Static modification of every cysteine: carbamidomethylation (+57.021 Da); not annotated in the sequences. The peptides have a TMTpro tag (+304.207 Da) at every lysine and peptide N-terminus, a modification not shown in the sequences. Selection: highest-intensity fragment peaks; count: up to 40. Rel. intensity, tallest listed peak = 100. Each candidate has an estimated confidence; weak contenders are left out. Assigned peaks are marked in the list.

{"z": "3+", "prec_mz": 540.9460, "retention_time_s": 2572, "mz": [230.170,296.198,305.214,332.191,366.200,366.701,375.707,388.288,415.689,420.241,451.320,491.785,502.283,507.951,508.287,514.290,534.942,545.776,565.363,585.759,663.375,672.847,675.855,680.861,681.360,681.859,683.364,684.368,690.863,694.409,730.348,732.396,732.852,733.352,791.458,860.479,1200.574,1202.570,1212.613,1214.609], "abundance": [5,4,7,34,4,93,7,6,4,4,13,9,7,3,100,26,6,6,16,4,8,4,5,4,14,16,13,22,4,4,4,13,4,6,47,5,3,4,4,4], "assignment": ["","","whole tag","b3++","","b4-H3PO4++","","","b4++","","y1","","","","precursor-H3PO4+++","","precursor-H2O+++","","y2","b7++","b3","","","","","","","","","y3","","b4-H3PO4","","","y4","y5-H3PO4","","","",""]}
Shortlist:
- RSDS(ph)PENK [99%]
Mods: phosphorylation on S4
Elemental formula: C52[13C]14H112N15[15N]4O25P
Monoisotopic mass: 1619.8165 Da
Precursor mass error: -0.2 ppm
Share of listed intensity explained: 65%
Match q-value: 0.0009
Protein: WW domain-containing adapter protein with coiled-coil (WAC, Q9BTA9)
Protein positions: 61-68

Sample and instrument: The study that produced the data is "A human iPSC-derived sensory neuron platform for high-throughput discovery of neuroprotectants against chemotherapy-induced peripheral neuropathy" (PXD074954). The sample under study is from Homo sapiens. Sample details: run type: fraction series; extract: Fe-NTA phosphopeptide enrichment; fraction: 2. Digestion of the proteins employed trypsin. MS instrument: Orbitrap Ascend | fragmentation: HCD.